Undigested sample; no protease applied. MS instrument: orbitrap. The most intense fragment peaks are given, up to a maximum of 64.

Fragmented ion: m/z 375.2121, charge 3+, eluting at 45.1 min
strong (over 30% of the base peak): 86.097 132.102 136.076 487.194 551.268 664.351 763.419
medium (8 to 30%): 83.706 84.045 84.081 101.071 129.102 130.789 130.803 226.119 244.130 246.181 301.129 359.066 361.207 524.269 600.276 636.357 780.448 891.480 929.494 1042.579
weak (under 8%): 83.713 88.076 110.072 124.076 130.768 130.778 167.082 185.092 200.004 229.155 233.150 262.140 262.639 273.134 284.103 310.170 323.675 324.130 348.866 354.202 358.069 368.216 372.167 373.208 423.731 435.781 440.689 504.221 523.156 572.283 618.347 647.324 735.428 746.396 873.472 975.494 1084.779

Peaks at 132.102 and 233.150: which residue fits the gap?
The observed gap, 101.048, agrees with the residue mass of threonine (T), 101.048.

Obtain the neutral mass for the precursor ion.
Using (m/z − 1.00728) × 3, the mass is 1122.614 Da.

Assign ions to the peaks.
y1+ +L (132.102), y2+ +T (233.150), y3+ +Q (361.207), b4+ (551.268), b5+ +I (664.351), b6+ +V (763.419), b7+ +Q (891.480), b5-NH3+ (647.324), b5-H2O++ (323.675), b6-NH3+ (746.396), b6-H2O++ (373.208), b7-H2O+ (873.472), b8-NH3+ (975.494), a1+ (101.071), a5+ (636.357), a6+ (735.428), E-H2O immonium (84.045), L/I immonium (86.097), H immonium (110.072)

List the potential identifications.
QRHEIVQTL
Confidence: 99%
Looks chimeric with: YHADIYDKV, charge 3, m/z 375.19; its peaks: y2+ (246.181), b2+ (301.129), b3+ (372.167), b4+ (487.194), y4+ (524.269), b5+ (600.276)